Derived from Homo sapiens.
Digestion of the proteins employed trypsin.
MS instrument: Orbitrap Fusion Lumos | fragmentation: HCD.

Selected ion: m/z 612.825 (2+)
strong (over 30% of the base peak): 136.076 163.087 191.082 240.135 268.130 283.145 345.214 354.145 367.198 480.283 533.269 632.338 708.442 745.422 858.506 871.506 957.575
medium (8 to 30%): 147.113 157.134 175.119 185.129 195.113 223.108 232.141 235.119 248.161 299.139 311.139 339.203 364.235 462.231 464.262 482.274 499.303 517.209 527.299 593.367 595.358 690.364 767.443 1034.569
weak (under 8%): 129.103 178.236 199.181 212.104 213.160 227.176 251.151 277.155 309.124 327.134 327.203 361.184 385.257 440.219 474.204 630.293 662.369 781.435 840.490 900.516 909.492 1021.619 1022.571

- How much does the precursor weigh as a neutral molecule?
  1223.635 Da; that is (m/z − 1.00728) times 2.

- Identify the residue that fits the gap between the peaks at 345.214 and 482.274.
  The difference is 137.060, which corresponds to histidine (H), residue mass 137.059.

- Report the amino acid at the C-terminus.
  The residue is lysine (K).

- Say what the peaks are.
    147.11 y1 +K
  248.16 y2 +T
  345.21 y3 +P
  482.27 y4 +H
  595.36 y5 +I
  708.44 y6 +L
  871.51 y7 +Y
  1034.57 y8 +Y
  191.08 b1 +(carb)-F
  354.15 b2 +Y
  517.21 b3 +Y
  630.29 b4 +L
  129.10 y1-H2O
  327.20 y3-H2O
  464.26 y4-H2O
  163.09 a1
  364.24 LIH internal
  440.22 YYL internal
  527.30 YLIH internal
  136.08 Y immonium

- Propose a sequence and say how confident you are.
  (carb)-FYYLIHPTK
Conf.: strong, 90%

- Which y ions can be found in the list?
  y1, y2, y3, y4, y5, y6, y7 and y8.

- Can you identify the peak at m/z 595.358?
  At m/z 595.358 the ion is y5, which denotes the last 5 residues (IHPTK), charge 1+.

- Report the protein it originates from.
  Hyaluronan and proteoglycan link protein 1 (HAPLN1, P10915), residues 261 to 269.